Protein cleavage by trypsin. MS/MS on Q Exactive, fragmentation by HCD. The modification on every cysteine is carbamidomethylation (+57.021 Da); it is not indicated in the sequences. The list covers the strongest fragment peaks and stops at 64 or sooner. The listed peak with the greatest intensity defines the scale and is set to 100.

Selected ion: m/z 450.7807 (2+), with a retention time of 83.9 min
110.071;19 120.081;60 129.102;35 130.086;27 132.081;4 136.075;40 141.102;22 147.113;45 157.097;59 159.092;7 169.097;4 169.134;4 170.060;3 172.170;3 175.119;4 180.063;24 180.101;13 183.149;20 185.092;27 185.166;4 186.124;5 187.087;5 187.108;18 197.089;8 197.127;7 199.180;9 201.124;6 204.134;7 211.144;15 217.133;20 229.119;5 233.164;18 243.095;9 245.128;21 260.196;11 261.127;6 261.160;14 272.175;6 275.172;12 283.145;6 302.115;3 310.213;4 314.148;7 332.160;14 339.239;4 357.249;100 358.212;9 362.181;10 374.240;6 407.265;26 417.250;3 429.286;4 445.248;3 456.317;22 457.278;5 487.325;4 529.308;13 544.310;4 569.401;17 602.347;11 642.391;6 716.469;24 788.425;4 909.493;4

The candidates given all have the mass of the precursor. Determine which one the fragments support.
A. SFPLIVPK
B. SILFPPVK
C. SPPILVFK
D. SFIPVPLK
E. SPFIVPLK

The answer is E. b and y ions that find a matching peak: 6 for A, 3 for B, 5 for C, 7 for D and 11 for E.

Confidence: 99%
Explained peaks:
| m/z | ion |
|---|---|
| 357.249 | y3 |
| 120.081 | immonium F |
| 157.097 | a2 |
| 147.113 | y1 |
| 129.102 | y1-H2O |
| 130.086 | y1-NH3 |
| 185.092 | b2 |
| 407.265 | y7++ |
| 716.469 | y6 |
| 456.317 | y4 |
| 245.128 | internal PF |
| 217.133 | internal PF-CO |
| 183.149 | internal PL-CO |
| 233.164 | internal FI-CO |
| 569.401 | y5 |
| 211.144 | internal PL |
| 261.160 | internal FI |
| 332.160 | b3 |
| 260.196 | y2 |
| 358.212 | internal PFI |
| 197.127 | internal VP |
| 314.148 | b3-H2O |
| 457.278 | internal PFIV |
| 169.134 | internal VP-CO |
| 339.239 | y3-H2O |
| 310.213 | internal IVP |
| 544.310 | b5 |
| 445.248 | b4 |
| 417.250 | a4 |